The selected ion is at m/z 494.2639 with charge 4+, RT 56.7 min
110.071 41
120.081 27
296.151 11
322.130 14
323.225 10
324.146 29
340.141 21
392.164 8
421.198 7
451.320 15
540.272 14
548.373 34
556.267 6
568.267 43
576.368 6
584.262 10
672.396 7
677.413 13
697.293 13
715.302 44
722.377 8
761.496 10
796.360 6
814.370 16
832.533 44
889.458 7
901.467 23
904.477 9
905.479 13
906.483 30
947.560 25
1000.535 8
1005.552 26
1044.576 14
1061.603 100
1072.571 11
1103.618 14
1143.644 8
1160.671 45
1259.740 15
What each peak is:
* 110.07 = imm H
* 120.08 = imm F
* 322.13 = b2-H2O+
* 340.14 = b2+
* 451.32 = y1+
* 548.37 = y2+
* 556.27 = a4+
* 584.26 = b4+
* 697.29 = b5-H2O+
* 715.30 = b5+
* 761.50 = y4+
* 796.36 = b6-H2O+
* 814.37 = b6+
* 832.53 = y5+
* 947.56 = y6+
* 1044.58 = y7-NH3+
* 1061.60 = y7+
* 1143.64 = y8-NH3+
* 1160.67 = y8+
* 1259.74 = y9+
Potential peptides:
- HW[Oxidation]PFMVVNDAGRPK[TMTpro] (prob. 55%)
- HWPFM[Oxidation]VVNDAGRPK[TMTpro] (prob. 35%)
Too few site-determining ions to place the modification firmly.

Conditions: The sample was obtained from Rattus norvegicus. Sample details: material: hippocampus; time: young adult (8 weeks old at start); tmt mix: ethanol gavage and water gavage rats; fraction: 11. The digesting enzyme was trypsin. Mass spectrometer: Q Exactive HF.